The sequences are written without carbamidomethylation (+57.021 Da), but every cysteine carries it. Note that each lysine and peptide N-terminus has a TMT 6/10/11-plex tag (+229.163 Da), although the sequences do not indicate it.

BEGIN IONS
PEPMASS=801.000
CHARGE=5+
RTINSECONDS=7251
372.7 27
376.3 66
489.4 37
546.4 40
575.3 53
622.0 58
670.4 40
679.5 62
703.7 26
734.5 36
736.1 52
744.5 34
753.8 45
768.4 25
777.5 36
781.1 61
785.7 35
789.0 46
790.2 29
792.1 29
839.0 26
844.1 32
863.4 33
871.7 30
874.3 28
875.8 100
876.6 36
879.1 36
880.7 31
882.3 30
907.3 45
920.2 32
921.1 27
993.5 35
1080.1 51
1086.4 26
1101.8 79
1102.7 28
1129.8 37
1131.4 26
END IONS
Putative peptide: EVDPSTGELQSLQM[+15.9949]PESEGPSSLDPSQEGPTGLK, probability 0.90
Mods: oxidation on M14 | Formula: C163[13C]8H276N40[15N]2O65S | Intensity explained: 22% | Measured neutral mass: 3999.964 Da | Order taken from the database: E1-P4, S5-S22, D24-G29, P30-T31
Peaks accounted for:
376.3,y1
679.5,y11++
736.1,y12++
670.4,b4
546.4,y3
489.4,y2
744.5,y5
372.7,y5++

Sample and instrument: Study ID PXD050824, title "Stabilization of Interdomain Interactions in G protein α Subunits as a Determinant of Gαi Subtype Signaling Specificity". Source organism: Homo sapiens. The protein sample was treated with trypsin for digestion. Precursors were fragmented using CID; instrument: Orbitrap Fusion. The fragment scans are low resolution (about ±0.5 m/z).